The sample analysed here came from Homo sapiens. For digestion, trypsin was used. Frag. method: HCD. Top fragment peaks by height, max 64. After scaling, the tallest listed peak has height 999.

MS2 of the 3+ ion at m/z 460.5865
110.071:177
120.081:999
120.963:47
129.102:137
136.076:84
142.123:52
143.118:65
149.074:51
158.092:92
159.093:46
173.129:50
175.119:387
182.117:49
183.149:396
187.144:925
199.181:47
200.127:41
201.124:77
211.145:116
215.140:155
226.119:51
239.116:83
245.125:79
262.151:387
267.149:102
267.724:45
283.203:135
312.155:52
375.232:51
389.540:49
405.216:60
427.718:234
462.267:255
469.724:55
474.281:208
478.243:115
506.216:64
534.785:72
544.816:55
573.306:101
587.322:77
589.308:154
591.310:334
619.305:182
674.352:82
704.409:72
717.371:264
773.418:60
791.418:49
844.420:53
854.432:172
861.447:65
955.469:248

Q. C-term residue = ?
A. Residue: arginine (R).

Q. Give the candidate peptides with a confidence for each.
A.
- TLPITHQDWLR - 0.99

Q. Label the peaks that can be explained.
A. 187.144 -> a2, 183.149 -> int. LP-CO, 175.119 -> y1, 717.371 -> y5, 955.469 -> y7, 427.718 -> y6²⁺, 474.281 -> y3, 110.071 -> imm H, 854.432 -> y6, 215.140 -> b2, 589.308 -> y4, 211.145 -> int. LP, 478.243 -> y7²⁺, 158.092 -> y1-NH3, 239.116 -> int. TH, 534.785 -> y8²⁺, 469.724 -> y7-NH3²⁺, 159.093 -> imm W

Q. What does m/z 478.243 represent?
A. Ion y7²⁺ is the peak at m/z 478.243: the last 7 residues (THQDWLR), charge 2+.

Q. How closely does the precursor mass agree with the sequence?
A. The m/z calculates to 460.5859, so the error is +1.4 ppm.

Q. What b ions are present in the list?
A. b2.

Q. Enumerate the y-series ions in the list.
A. y1, y3, y4, y5, y6, y7 and y8.